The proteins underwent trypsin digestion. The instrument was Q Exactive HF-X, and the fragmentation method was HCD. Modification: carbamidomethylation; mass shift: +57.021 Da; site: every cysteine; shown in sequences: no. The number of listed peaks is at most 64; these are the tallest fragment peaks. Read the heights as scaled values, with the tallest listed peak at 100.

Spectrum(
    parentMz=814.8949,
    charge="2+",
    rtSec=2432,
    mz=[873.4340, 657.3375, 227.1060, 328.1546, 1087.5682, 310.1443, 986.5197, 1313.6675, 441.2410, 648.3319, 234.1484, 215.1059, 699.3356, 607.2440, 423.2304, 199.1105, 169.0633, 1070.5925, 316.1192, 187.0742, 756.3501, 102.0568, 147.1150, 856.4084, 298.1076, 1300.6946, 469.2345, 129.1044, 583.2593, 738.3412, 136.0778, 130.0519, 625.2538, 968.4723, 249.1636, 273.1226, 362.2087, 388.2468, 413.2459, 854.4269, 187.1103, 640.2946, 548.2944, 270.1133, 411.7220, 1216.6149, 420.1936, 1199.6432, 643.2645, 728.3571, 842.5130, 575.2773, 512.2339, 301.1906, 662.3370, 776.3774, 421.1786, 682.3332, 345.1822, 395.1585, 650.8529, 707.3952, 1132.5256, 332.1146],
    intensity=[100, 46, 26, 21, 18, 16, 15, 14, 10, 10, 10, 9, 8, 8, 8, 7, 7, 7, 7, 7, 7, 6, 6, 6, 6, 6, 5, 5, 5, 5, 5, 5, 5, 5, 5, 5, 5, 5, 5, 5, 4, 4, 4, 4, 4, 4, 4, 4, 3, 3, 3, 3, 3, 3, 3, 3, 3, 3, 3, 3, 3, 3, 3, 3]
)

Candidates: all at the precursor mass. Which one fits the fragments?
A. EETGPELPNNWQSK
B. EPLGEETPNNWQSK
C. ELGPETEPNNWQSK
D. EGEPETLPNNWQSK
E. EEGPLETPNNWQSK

D
The matched b and y ions number 9 for A, 8 for B, 7 for C, 15 for D and 11 for E.

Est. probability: 0.99
Annotated peaks: a1 = 102.06, y1-H2O = 129.10, y1 = 147.12, b2-H2O = 169.06, b2 = 187.07, internal EP-CO = 199.11, internal EP = 227.11, y2 = 234.15, b3-H2O = 298.11, internal PET-H2O = 310.14, b3 = 316.12, internal PET = 328.15, y3-NH3 = 345.18, y3 = 362.21, b4-H2O = 395.16, internal PETL = 441.24, internal PNNW = 512.23, y4 = 548.29, b6-H2O = 625.25, internal PNNWQ = 640.29, b6 = 643.26, y11-H2O++ = 648.33, y11++ = 657.34, y5 = 662.34, a7 = 728.36, b7-H2O = 738.34, b7 = 756.35, y6 = 776.38, y7-NH3 = 856.41, y7 = 873.43, y8 = 986.52, y9 = 1087.57, y10 = 1216.61, y11 = 1313.67